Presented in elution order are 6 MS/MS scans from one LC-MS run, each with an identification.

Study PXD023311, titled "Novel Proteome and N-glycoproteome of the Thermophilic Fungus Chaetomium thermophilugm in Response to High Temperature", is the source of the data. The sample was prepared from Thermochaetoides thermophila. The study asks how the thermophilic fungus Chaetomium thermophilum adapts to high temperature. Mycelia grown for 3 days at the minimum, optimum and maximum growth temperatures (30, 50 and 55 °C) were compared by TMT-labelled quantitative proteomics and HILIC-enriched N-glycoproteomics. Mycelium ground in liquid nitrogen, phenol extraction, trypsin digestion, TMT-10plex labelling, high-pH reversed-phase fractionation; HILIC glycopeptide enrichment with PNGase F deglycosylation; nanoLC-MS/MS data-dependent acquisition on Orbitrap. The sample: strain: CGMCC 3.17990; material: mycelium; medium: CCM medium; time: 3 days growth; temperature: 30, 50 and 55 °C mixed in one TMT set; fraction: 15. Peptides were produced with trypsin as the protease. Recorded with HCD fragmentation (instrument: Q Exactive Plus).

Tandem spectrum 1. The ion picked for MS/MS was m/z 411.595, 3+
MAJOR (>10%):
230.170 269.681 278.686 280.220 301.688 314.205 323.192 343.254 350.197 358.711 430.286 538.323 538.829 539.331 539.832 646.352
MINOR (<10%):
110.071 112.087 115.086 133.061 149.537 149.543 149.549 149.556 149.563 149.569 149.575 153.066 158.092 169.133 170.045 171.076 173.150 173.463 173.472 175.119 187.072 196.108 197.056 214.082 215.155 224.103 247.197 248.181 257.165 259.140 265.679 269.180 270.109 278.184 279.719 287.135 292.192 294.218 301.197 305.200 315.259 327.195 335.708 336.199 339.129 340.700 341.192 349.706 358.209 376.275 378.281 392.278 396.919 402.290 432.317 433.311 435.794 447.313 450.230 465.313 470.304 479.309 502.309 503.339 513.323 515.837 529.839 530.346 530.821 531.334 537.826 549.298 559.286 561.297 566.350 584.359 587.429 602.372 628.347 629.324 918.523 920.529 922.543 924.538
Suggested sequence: (+229.16)-K(+229.16)PVSSTR
Estimated probability: 0.90
Explained intensity: 13% | Source protein: 60S ribosomal protein L6 (CTHT_0009640, G0S0D6)
What each peak is: 112.087: Imm-R-NH3 | 158.092: y1-NH3 | 175.119: y1 | 230.170: cleaved tag | 259.140: y2-NH3 | 294.218: b1++ | 392.278: b3++ | 435.794: b4++ | 450.230: y4 | 470.304: b5-H2O++ | 479.309: b5++ | 529.839: b6++ | 549.298: y5 | 587.429: b1 | 628.347: y6-H2O | 629.324: y6-NH3 | 646.352: y6

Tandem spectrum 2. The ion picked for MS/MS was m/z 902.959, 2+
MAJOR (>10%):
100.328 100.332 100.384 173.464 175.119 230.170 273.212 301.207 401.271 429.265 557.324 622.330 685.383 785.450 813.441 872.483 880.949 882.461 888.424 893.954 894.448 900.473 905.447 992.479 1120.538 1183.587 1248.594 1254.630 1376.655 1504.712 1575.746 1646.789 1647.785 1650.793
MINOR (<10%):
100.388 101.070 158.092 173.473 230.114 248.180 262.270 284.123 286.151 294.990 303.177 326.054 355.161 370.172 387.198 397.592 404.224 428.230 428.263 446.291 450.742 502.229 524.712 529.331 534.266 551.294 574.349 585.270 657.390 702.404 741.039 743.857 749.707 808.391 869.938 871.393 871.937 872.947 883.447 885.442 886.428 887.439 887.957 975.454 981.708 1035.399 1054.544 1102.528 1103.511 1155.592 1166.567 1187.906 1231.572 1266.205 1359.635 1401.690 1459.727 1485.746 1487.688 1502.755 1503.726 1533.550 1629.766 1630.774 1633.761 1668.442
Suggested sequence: (+229.16)-AQQQQSPGEAFTQR
Estimated probability: 0.99
Explained intensity: 73% | Source protein: ENTH domain-containing protein (CTHT_0042580, G0SAK2)
What each peak is: 101.070: Imm-Q | 158.092: y1-NH3 | 175.119: y1 | 230.114: int(TQ) | 230.170: cleaved tag | 273.212: a1 | 284.123: int(PGE) | 286.151: y2-NH3 | 301.207: b1 | 303.177: y2 | 355.161: int(PGEA) | 370.172: int(QSPG) | 387.198: y3-NH3 | 401.271: a2 | 404.224: y3 | 429.265: b2 | 502.229: int(PGEAF) | 529.331: a3 | 534.266: y4-NH3 | 551.294: y4 | 557.324: b3 | 622.330: y5 | 657.390: a4 | 685.383: b4 | 743.857: y13-H2O++ | 785.450: a5 | 808.391: y7 | 813.441: b5 | 872.483: a6 | 882.461: b6-H2O | 883.447: b6-NH3 | 887.439: y8-H2O | 888.424: y8-NH3 | 893.954: p-H2O++ | 894.448: p-NH3++ | 900.473: b6 | 905.447: y8 | 975.454: y9-NH3 | 992.479: y9 | 1054.544: b8 | 1102.528: y10-H2O | 1103.511: y10-NH3 | 1120.538: y10 | 1155.592: a9 | 1166.567: b9-NH3 | 1183.587: b9 | 1231.572: y11-NH3 | 1248.594: y11 | 1254.630: b10 | 1359.635: y12-NH3 | 1376.655: y12 | 1401.690: b11 | 1487.688: y13-NH3 | 1502.755: b12 | 1504.712: y13

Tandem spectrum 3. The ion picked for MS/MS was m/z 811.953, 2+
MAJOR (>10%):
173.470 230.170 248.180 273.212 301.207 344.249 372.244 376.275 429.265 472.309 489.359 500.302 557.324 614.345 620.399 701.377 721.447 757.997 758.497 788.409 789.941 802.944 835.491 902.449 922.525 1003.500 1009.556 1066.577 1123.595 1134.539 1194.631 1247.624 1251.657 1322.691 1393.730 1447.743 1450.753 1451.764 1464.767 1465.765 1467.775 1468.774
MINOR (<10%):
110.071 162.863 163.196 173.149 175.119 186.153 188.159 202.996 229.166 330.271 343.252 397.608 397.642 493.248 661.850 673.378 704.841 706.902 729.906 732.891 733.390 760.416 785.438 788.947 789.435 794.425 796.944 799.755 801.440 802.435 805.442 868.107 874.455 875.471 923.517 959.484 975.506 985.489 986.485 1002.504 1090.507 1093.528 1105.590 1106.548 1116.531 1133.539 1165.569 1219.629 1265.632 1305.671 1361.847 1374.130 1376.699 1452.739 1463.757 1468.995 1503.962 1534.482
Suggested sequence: (+229.16)-AAGAGGSSNTMLK(+229.16)
Estimated probability: 0.99
Explained intensity: 59% | Source protein: Uncharacterized protein (CTHT_0056870, G0SCD9)
What each peak is: 230.170: cleaved tag | 273.212: a1 | 301.207: b1 | 344.249: a2 | 372.244: b2 | 376.275: y1 | 429.265: b3 | 472.309: a4 | 489.359: y2 | 500.302: b4 | 557.324: b5 | 614.345: b6 | 620.399: y3 | 661.850: y12++ | 673.378: a7 | 701.377: b7 | 721.447: y4 | 760.416: a8 | 788.409: b8 | 802.944: p-H2O++ | 835.491: y5 | 874.455: a9 | 902.449: b9 | 922.525: y6 | 975.506: a10 | 985.489: b10-H2O | 986.485: b10-H2O iso1 | 1003.500: b10 | 1009.556: y7 | 1066.577: y8 | 1105.590: y9-H2O | 1106.548: a11 | 1116.531: b11-H2O | 1123.595: y9 | 1134.539: b11 | 1194.631: y10 | 1219.629: a12 | 1247.624: b12 | 1251.657: y11 | 1305.671: y12-NH3 | 1322.691: y12

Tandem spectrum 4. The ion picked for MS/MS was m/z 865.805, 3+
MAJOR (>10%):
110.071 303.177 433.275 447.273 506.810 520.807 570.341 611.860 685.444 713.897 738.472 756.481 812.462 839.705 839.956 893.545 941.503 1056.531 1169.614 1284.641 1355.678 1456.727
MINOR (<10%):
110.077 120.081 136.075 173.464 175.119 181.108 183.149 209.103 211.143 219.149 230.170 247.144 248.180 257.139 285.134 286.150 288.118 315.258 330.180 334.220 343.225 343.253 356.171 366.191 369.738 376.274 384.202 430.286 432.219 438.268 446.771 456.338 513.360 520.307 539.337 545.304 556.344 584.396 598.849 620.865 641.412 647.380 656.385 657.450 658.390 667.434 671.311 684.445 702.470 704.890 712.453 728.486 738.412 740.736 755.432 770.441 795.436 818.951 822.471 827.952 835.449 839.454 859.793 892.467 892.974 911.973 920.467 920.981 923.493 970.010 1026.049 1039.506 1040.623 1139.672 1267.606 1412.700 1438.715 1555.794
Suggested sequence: (+229.16)-IIGATAHFVTADLDEGPIIEQR
Estimated probability: 0.99
Explained intensity: 84% | Source protein: Formyltetrahydrofolate deformylase-like protein (CTHT_0010500, G0S0M1)
What each peak is: 110.071: Imm-H | 120.081: Imm-F | 175.119: y1 | 181.108: int(AH-CO) | 183.149: int(PI-CO) | 209.103: int(AH) | 211.143: int(PI) | 219.149: int(FV-CO) | 230.170: cleaved tag | 247.144: int(FV) | 257.139: int(HF-CO) | 285.134: int(HF) | 286.150: y2-NH3 | 288.118: int(TAD) | 303.177: y2 | 315.258: a1 | 343.253: b1 | 356.171: int(AHF) | 384.202: int(HFV) | 432.219: y3 | 438.268: b7-H2O++ | 447.273: b7++ | 456.338: b2 | 513.360: b3 | 520.807: b8++ | 545.304: y4 | 570.341: b9++ | 584.396: b4 | 611.860: b10-H2O++ | 620.865: b10++ | 647.380: b11-H2O++ | 656.385: b11++ | 657.450: a5 | 658.390: y5 | 667.434: b5-H2O | 685.444: b5 | 704.890: b12-H2O++ | 713.897: b12++ | 728.486: a6 | 738.412: y6-NH3 | 738.472: b6-H2O | 756.481: b6 | 770.441: b13++ | 795.436: y7-NH3 | 812.462: y7 | 818.951: b14-H2O++ | 827.952: b14++ | 859.793: p-H2O+++ | 892.467: b15++ | 892.974: b15++ iso1 | 893.545: b7 | 911.973: b16-H2O++ | 920.467: y16++ | 920.981: b16++ | 923.493: y8-H2O | 941.503: y8 | 1026.049: b18++ | 1039.506: y9-NH3 | 1056.531: y9 | 1139.672: b9 | 1169.614: y10 | 1267.606: y11-NH3 | 1284.641: y11 | 1355.678: y12 | 1438.715: y13-H2O | 1456.727: y13 | 1555.794: y14

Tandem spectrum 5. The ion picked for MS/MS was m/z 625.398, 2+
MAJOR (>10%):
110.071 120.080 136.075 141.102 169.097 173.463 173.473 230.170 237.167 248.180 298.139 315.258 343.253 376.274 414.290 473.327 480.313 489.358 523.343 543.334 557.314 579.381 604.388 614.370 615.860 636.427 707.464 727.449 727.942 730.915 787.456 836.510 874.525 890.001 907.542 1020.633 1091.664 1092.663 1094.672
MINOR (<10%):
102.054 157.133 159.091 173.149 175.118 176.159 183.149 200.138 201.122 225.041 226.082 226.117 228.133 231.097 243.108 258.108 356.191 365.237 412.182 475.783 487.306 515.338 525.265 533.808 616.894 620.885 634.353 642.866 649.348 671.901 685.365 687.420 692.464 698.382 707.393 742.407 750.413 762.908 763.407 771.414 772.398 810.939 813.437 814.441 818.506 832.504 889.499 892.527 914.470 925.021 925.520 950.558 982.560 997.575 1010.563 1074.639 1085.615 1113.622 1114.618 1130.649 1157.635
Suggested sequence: (+229.16)-LAEAIFK(+229.16)
Estimated probability: 0.99
Explained intensity: 34% | Source protein: Aspartate aminotransferase (CTHT_0000600, G0RYU4)
What each peak is: 102.054: Imm-E | 120.080: Imm-F | 230.170: cleaved tag | 315.258: a1 | 343.253: b1 | 376.274: y1 | 414.290: b2 | 515.338: a3 | 523.343: y2 | 543.334: b3 | 614.370: b4 | 636.427: y3 | 707.464: y4 | 727.449: b5 | 836.510: y5 | 874.525: b6 | 907.542: y6

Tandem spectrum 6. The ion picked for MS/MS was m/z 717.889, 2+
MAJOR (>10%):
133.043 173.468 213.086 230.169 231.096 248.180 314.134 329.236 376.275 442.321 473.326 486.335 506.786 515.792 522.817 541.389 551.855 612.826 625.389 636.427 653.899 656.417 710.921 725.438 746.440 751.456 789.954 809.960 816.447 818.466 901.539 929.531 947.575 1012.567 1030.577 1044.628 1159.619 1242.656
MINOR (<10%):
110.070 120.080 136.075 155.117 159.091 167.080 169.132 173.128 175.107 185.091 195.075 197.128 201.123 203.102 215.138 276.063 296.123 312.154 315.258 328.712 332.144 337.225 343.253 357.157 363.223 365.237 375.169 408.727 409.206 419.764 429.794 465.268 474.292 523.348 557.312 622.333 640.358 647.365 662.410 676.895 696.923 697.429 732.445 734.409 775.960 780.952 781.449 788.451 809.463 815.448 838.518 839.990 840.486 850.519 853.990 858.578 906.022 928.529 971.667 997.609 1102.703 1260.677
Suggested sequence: (+229.16)-VLVDC(+57.02)LTETVG
Estimated probability: 0.99
Explained intensity: 38% | Source protein: Exosome complex component MTR3 (MTR3, P0CT46)
What each peak is: 133.043: Imm-C(cam) | 175.107: y2 | 230.169: cleaved tag | 314.134: int(TET-H2O) | 329.236: b1 | 332.144: int(TET) | 357.157: int(C(+57.02)LT-H2O) | 375.169: int(C(+57.02)LT) | 442.321: b2 | 541.389: b3 | 656.417: b4 | 788.451: a5 | 816.447: b5 | 901.539: a6 | 929.531: b6 | 1012.567: b7-H2O | 1030.577: b7 | 1159.619: b8 | 1242.656: b9-H2O | 1260.677: b9